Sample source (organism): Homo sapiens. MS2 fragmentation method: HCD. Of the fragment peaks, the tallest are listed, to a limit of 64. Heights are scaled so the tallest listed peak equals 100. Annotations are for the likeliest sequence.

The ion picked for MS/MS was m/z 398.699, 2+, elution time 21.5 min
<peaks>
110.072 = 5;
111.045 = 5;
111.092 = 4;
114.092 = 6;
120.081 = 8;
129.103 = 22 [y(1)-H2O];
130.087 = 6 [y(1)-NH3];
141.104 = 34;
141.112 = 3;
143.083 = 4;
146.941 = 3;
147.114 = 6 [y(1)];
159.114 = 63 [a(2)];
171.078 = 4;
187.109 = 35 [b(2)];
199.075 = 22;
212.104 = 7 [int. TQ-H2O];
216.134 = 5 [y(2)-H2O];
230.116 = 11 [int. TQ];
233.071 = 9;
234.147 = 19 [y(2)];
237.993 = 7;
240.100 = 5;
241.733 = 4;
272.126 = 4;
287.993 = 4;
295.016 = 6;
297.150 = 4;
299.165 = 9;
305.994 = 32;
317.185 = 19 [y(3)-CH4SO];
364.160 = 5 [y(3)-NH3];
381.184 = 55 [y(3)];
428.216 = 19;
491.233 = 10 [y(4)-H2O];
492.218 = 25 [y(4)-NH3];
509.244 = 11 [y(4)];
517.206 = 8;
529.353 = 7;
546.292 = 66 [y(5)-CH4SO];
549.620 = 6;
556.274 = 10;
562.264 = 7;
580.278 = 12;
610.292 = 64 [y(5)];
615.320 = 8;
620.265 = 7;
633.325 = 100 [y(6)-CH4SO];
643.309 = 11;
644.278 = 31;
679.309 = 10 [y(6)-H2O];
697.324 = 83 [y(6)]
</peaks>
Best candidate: VSTQM(+15.99)SK
Estimated confidence: 99%
PTMs: oxidation on M5 | Molecular formula: C31H57N9O13S | Theoretical neutral mass: 795.3797 Da | Cleavages seen: 6 of 6 | Protein match: Follistatin-related protein 4 (FSTL4, Q6MZW2) | Protein positions: 381-387 | Species: Homo sapiens | Neutral mass: 795.383 Da